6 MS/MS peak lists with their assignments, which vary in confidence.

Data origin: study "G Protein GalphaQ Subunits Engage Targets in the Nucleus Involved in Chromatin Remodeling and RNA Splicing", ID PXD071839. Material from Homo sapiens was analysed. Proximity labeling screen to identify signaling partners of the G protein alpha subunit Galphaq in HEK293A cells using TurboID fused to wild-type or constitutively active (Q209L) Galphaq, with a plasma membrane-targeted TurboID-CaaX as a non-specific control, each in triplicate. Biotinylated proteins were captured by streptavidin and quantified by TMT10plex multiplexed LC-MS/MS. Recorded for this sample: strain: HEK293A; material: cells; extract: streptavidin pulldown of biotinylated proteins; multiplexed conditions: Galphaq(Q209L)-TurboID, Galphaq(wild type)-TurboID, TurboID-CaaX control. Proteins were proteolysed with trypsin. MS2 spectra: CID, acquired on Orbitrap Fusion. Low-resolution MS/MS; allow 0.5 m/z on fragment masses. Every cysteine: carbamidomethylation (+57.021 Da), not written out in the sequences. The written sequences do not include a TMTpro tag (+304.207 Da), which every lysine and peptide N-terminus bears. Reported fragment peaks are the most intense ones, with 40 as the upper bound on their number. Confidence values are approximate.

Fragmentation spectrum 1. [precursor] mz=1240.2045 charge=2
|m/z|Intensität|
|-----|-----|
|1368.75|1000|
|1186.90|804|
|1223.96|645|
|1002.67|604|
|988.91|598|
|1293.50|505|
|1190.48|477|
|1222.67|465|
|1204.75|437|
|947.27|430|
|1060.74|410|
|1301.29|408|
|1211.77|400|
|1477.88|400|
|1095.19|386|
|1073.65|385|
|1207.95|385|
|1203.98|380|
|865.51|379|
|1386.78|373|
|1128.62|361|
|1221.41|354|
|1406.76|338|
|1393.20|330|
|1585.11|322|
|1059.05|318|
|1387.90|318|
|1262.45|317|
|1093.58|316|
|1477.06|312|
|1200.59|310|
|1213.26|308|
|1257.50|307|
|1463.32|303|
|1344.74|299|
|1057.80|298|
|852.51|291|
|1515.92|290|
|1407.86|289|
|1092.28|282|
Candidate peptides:
1. VEFATLQEALAHALTEK - strong
Calculated monoisotopic mass: 2478.3979 Da; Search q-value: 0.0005; Protein: Nuclear mitotic apparatus protein 1 (NUMA1, Q14980); Organism: Homo sapiens
Fragment annotation: 852.51 -> b5; 865.51 -> y5; 1002.67 -> y6; 1073.65 -> y7; 1093.58 -> b7; 1186.90 -> y8; 1222.67 -> b8; 1386.78 -> y10; 1387.90 -> y10 iso1; 1406.76 -> b10; 1407.86 -> b10 iso1; 1477.88 -> b11

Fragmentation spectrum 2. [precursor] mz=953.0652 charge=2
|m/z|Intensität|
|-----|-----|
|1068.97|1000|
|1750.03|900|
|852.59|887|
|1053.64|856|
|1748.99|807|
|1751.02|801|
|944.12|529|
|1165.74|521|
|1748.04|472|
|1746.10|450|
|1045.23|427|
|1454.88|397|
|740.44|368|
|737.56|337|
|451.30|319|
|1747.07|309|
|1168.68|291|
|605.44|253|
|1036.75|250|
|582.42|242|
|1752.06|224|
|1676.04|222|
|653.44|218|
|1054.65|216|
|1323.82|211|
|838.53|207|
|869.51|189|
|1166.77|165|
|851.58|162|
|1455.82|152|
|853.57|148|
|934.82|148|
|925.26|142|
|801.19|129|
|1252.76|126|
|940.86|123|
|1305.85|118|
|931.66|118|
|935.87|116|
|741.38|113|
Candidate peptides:
1. KDALESAMK - very strong
Calculated monoisotopic mass: 1904.1223 Da; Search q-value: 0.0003; Protein: Protein transport protein Sec16A (SEC16A, O15027); Organism: Homo sapiens
Fragment annotation: 451.30 -> y1; 582.42 -> y2; 653.44 -> y3; 737.56 -> b1; 740.44 -> y4; 741.38 -> y4 iso1; 851.58 -> y5-H2O; 852.59 -> b2; 853.57 -> b2 iso1; 869.51 -> y5; 944.12 -> p-H2O++; 1036.75 -> b4; 1053.64 -> y7; 1054.65 -> y7 iso1; 1165.74 -> b5; 1166.77 -> b5 iso1; 1168.68 -> y8; 1252.76 -> b6; 1305.85 -> b7-H2O; 1323.82 -> b7; 1454.88 -> b8; 1455.82 -> b8 iso1

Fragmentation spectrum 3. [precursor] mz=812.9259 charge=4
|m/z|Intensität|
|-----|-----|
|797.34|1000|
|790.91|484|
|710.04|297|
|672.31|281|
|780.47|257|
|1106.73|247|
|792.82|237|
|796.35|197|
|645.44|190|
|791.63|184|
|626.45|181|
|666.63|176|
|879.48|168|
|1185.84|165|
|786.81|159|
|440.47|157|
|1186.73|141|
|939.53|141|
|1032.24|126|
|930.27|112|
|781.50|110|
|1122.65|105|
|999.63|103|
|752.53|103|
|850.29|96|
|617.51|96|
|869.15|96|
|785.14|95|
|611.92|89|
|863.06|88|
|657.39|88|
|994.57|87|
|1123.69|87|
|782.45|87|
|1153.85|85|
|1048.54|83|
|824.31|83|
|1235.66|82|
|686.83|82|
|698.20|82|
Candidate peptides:
1. VIQPHGGGSNPLEGTQHLQDVPYVM(+15.99)VR - strong
Calculated monoisotopic mass: 3247.6733 Da; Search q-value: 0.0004; Protein: Desmoglein-2 (DSG2, Q14126); Organism: Homo sapiens
Fragment annotation: 440.47 -> b5++ or y7++; 617.51 -> a3 or b10-H2O++; 626.45 -> b10++; 645.44 -> b3; 672.31 -> b17+++; 686.83 -> y11++; 710.04 -> b18+++; 780.47 -> y6; 781.50 -> y6 iso1; 790.91 -> y22+++ or b20+++; 879.48 -> y7; 994.57 -> y8; 999.63 -> y17++; 1122.65 -> y9; 1123.69 -> y9 iso1; 1185.84 -> y22++ or b20++; 1235.66 -> y10

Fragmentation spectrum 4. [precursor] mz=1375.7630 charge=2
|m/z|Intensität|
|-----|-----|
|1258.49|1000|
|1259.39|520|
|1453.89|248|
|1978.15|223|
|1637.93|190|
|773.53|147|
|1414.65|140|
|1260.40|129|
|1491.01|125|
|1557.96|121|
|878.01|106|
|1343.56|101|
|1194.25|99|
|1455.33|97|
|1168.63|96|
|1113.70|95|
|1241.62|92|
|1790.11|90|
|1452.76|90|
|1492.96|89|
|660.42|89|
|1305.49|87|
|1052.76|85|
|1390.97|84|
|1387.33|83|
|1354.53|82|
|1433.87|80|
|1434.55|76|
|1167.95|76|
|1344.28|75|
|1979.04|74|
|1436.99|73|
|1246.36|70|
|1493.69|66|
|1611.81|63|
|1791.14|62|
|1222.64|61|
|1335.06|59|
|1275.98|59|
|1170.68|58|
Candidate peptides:
1. ELLLPQDAGGPTSLGGGAGGPLLAER - weak
Fragment annotation: 660.42 -> b3; 773.53 -> b4; 1113.70 -> b7; 1241.62 -> b9; 1452.76 -> y16; 1637.93 -> y19; 1978.15 -> y22 or b19-H2O

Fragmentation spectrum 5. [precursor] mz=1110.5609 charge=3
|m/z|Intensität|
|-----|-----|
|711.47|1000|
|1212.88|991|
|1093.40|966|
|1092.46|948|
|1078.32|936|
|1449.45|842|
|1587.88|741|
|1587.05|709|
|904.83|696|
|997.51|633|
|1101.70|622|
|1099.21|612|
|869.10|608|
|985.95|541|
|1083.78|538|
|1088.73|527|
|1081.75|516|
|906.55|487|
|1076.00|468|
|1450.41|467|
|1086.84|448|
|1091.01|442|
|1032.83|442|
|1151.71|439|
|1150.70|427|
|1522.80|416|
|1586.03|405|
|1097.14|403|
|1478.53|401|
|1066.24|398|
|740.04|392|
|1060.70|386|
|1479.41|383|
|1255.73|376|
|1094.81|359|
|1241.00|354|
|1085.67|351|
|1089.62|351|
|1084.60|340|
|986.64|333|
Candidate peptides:
1. QPEKEEEEEAGESVEDIFSEVVGR - strong
Calculated monoisotopic mass: 3328.6444 Da; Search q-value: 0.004; Protein: ATP-dependent RNA helicase DDX54 (DDX54, Q8TDD1); Organism: Homo sapiens
Fragment annotation: 740.04 -> b7++; 869.10 -> b9++; 906.55 -> y8; 997.51 -> b12++; 1091.01 -> b14++; 1150.70 -> y10; 1212.88 -> b16++; 1449.45 -> y23++; 1522.80 -> y14

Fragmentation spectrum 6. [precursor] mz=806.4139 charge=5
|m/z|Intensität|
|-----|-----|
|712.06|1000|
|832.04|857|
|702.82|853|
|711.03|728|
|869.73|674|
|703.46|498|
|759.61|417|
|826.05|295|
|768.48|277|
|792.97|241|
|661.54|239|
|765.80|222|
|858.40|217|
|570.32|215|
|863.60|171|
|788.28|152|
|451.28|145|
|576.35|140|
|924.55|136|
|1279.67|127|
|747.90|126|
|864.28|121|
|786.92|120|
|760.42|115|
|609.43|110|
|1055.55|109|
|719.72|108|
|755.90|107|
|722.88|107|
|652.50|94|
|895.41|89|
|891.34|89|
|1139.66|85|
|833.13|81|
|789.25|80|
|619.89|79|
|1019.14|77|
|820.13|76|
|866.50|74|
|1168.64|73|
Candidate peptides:
1. TMTVEVEGSTVNDQQLEEVVLPSEEEGGGAGTK - weak
Fragment annotation: 451.28 -> y1; 609.43 -> y3; 712.06 -> y12++; 768.48 -> y13++; 866.50 -> b5; 1019.14 -> b16++